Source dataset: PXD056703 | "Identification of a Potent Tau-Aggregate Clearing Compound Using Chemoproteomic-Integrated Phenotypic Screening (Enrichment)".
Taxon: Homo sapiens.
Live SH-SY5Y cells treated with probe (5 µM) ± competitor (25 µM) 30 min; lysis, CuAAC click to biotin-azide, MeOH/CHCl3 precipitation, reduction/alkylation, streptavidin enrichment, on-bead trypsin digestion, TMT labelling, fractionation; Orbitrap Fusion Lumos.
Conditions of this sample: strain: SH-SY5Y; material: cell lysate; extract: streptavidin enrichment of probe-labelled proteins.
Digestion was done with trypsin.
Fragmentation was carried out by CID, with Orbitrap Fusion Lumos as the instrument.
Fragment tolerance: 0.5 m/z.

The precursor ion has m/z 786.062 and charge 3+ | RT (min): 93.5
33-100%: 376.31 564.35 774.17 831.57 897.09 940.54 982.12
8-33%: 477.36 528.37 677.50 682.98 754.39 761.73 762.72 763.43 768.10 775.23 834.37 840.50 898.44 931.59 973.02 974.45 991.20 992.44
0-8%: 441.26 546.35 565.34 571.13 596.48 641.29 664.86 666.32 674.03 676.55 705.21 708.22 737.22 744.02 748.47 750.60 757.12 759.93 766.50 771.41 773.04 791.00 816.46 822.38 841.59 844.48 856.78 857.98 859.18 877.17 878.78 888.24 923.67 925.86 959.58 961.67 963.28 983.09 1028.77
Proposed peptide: AASADSTTEGTPADGFTVLSTK[+229.1629] [90%]
Modified residues: a TMT 6/10/11-plex tag on K22
Molecular formula: C97[13C]4H163N24[15N]O39
Intensity explained: 55%
Cleavages seen: 7 of 21
From protein: Core histone macro-H2A.1 (MACROH2A1, O75367)
Location: 168-189
Protein's organism: Homo sapiens
Precursor neutral mass: 2355.164 Da
Ion assignments: 376.31 y1; 477.36 y2; 546.35 y3-H2O; 564.35 y3; 565.34 y3 iso1; 677.50 y4; 682.98 y11 2+; 831.57 b18-H2O 2+; 834.37 b9; 840.50 b18 2+; 877.17 y15 2+; 897.09 b19 2+; 931.59 b20-H2O 2+; 940.54 b20 2+; 974.45 b11-H2O; 982.12 b21-H2O 2+; 991.20 b21 2+; 992.44 b11